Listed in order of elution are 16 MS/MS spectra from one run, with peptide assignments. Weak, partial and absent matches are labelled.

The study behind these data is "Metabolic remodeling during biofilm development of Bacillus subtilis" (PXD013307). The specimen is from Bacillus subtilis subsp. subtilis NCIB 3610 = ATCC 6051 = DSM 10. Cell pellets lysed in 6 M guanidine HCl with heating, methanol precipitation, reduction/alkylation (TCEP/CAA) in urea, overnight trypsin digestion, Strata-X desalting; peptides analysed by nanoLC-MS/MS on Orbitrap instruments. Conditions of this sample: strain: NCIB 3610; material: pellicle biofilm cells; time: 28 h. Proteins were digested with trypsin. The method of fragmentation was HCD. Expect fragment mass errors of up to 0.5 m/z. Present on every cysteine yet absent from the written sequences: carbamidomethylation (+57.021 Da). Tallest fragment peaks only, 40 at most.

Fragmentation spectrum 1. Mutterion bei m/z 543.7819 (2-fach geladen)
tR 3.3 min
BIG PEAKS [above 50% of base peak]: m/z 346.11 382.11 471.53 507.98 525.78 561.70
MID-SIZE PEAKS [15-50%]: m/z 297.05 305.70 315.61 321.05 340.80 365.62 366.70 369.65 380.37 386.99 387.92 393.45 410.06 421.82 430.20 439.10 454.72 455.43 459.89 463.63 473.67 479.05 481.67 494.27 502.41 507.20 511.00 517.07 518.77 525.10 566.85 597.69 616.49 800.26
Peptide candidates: none found

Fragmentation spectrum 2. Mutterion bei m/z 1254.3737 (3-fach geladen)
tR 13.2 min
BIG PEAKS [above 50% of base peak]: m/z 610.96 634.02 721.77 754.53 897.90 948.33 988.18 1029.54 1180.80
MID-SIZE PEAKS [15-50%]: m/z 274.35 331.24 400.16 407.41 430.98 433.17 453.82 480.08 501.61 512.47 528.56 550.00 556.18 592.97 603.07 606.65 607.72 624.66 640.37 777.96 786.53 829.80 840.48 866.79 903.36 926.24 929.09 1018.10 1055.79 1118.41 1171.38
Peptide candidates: no reliable match

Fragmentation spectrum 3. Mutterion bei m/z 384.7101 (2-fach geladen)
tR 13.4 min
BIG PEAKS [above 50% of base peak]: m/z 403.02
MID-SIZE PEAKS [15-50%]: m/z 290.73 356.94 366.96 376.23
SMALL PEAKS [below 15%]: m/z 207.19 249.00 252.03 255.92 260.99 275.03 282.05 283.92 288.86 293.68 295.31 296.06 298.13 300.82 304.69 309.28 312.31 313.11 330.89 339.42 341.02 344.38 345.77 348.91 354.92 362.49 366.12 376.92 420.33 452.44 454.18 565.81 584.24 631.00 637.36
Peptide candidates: unassigned

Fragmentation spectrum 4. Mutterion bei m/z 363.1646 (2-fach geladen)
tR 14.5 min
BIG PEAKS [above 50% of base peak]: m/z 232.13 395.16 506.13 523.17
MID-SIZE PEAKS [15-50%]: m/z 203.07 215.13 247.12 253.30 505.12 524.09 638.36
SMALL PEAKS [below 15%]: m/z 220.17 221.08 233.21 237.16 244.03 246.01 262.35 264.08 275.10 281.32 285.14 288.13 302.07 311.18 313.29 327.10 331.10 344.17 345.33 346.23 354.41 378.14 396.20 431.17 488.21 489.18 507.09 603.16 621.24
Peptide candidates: none found

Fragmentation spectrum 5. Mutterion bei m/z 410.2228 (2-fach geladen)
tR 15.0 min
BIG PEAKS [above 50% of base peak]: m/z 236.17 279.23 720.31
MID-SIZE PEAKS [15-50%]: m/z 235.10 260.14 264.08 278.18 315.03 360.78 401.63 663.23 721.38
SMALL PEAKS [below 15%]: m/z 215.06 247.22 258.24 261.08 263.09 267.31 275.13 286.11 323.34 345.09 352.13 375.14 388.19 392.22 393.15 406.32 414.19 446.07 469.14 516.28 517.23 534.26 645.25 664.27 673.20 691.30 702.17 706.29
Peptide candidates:
  VGEQMKK, probability 95%
Ion assignments:
mz,ion
275.13,y2
286.11,b3
323.34,y5-H2O^2
360.78,y6^2
388.19,y3-H2O
406.32,y3
414.19,b4
516.28,y4-H2O
534.26,y4
663.23,y5
664.27,y5 iso1
673.20,b6
720.31,y6
721.38,y6 iso1

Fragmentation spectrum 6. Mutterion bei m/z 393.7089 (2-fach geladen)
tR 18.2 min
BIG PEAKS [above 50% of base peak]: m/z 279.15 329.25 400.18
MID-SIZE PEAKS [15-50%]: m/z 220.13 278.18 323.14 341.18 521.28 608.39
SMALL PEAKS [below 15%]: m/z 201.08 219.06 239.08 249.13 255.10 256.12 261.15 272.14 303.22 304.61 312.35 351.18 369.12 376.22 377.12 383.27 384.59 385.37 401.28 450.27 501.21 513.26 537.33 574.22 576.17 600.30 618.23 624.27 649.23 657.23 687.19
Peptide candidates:
  EGSIAGPR, probability 98%
Ion assignments:
mz,ion
255.10,y2-NH3
272.14,y2
329.25,y3
369.12,b4-H2O
383.27,y4-NH3
384.59,precursor-H2O^2
400.18,y4
401.28,y4 iso1
513.26,y5
600.30,y6
657.23,y7

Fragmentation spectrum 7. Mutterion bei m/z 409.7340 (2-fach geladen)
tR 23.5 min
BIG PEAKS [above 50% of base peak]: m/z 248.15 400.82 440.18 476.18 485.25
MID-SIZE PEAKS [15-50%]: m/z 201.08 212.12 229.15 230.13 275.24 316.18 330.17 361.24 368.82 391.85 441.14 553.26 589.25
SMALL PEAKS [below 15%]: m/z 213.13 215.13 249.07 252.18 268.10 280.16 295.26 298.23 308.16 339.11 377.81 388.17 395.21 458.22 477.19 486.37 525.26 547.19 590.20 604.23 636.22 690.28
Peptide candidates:
  QTIDITK, probability 95%
Ion assignments:
mz,ion
212.12,b2-H2O
230.13,b2
248.15,y2
295.26,y5^2
361.24,y3
400.82,precursor-H2O^2
440.18,b4-H2O
458.22,b4
476.18,y4
477.19,y4 iso1
553.26,b5-H2O
589.25,y5
590.20,y5 iso1
690.28,y6

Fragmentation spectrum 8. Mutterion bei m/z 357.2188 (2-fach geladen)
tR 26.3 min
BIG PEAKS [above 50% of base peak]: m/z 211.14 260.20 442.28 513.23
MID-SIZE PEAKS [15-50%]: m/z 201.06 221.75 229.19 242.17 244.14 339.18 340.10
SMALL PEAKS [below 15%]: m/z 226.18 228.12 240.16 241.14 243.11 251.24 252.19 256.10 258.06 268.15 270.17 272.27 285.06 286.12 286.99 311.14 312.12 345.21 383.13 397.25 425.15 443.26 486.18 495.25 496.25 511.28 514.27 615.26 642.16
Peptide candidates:
  SLAPGLR, probability 60%
Ion assignments:
mz,ion
201.06,b2
221.75,y4^2
244.14,a3
270.17,y2-H2O
272.27,b3
345.21,y3
425.15,y4-NH3
442.28,y4
443.26,y4 iso1
495.25,y5-H2O
511.28,a6
513.23,y5
514.27,y5 iso1

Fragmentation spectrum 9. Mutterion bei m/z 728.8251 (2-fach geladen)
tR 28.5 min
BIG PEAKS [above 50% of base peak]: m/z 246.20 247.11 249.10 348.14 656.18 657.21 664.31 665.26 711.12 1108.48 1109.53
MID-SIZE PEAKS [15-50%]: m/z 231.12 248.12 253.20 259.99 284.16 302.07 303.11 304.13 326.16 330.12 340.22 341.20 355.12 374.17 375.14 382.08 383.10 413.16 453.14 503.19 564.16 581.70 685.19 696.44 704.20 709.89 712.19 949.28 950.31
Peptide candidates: no reliable match

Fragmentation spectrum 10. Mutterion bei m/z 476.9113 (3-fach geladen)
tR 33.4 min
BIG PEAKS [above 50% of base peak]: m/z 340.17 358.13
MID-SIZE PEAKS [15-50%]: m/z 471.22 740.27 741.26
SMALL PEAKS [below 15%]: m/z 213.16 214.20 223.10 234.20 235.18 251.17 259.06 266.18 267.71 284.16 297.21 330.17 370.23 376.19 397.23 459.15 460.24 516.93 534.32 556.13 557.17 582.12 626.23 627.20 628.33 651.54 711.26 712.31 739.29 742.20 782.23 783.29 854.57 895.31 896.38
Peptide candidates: unassigned

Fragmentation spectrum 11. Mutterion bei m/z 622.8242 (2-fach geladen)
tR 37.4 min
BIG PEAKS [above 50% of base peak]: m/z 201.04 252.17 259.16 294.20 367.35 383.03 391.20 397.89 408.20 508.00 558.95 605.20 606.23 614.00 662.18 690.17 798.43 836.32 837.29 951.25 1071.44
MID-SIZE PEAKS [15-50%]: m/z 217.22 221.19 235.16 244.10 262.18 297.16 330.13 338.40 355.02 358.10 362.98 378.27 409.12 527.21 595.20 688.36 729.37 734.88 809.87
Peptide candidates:
  ERAGIYFNFK, probability 30%
Ion assignments:
mz,ion
294.20,y2
408.20,y3
527.21,b5
614.00,precursor-H2O^2
690.17,b6
837.29,b7
951.25,b8

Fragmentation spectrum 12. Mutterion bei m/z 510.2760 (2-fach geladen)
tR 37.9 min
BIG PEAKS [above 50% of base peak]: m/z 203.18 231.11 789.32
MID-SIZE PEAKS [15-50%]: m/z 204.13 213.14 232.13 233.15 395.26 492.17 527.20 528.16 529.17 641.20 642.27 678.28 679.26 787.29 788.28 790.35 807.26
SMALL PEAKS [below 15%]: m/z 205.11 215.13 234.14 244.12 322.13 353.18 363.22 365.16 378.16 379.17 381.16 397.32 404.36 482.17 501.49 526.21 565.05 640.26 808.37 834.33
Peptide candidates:
  VLQNGWFR, probability 80%
Ion assignments:
mz,ion
213.14,b2
322.13,y2
404.36,y6^2
501.49,precursor-H2O^2
565.05,y4
679.26,y5
807.26,y6
808.37,y6 iso1

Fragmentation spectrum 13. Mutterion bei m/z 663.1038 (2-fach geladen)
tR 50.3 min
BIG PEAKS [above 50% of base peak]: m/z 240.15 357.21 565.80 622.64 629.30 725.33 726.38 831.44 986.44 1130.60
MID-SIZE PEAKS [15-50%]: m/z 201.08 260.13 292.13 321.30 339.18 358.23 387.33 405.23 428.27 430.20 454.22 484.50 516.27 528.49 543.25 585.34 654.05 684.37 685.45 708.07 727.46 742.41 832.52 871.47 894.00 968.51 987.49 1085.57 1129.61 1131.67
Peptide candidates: unassigned

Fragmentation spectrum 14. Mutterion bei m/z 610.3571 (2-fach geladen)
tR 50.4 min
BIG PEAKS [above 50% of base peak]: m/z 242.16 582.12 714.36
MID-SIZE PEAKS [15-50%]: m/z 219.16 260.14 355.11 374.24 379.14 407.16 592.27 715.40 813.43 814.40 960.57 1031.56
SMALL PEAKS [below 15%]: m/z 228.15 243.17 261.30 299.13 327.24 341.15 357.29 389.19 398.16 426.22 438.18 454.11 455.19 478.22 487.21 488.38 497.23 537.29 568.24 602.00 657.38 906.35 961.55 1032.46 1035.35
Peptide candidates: not identified

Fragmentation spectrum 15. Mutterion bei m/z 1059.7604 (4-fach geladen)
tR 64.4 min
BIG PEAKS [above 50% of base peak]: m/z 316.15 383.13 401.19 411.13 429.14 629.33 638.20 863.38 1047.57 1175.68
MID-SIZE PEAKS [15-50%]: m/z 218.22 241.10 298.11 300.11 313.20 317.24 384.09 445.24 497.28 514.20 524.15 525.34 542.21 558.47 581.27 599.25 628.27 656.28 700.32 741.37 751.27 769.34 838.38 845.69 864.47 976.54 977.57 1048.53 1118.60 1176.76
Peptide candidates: no reliable match

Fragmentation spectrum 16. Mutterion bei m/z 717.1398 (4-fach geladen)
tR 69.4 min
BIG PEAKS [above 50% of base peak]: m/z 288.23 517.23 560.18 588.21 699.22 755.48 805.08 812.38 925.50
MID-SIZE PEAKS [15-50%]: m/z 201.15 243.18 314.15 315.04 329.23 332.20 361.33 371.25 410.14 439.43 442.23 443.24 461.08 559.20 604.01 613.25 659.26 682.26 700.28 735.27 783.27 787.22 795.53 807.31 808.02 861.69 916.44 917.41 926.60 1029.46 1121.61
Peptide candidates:
  MFMLFHLAFTTGLRQGELLGLRWK, probability 65%
Ion assignments:
mz,ion
410.14,b3
659.26,y5
699.22,b12^2
735.27,y12^2
807.31,b6